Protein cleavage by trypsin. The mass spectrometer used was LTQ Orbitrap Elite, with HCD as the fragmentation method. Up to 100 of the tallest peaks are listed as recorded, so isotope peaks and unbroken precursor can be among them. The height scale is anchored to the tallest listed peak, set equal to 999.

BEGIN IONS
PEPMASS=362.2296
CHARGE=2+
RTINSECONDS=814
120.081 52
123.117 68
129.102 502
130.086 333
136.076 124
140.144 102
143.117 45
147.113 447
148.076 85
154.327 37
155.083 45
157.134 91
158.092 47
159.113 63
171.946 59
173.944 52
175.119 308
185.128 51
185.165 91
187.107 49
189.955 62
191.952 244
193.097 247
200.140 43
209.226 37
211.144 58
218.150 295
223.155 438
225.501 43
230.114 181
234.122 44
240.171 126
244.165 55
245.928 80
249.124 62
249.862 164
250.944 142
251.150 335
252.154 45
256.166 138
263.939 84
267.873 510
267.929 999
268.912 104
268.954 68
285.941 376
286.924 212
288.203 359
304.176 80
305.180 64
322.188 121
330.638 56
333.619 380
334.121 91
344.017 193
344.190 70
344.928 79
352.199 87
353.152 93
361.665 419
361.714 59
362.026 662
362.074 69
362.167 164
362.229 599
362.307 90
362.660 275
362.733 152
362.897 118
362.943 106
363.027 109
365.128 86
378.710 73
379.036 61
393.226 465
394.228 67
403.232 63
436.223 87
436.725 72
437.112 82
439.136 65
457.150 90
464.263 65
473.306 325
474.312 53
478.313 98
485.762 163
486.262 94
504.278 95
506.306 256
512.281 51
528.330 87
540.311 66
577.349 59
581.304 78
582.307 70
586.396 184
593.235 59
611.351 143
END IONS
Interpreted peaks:
y1	147.113
y2	218.150
y5	473.306
y6	586.396
b2	251.150
b3	322.188
b4	393.226
b5	506.306
b6	577.349
y1-18	129.102
y1-17	130.086
y2-18	200.140
b3-18	304.176
a2	223.155
a5	478.313
parent^2+	362.229
int. IAA	256.166
b2 isotope	252.154
parent^2+ isotope	362.733
b4 isotope	394.228
y5 isotope	474.312
First choice: HIAAIAK (very strong, 99%)
Explained intensity: 32%
Bond coverage: 6 of 6
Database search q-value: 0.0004
Observed mass: 722.445 Da
Residues whose order the peaks leave open: none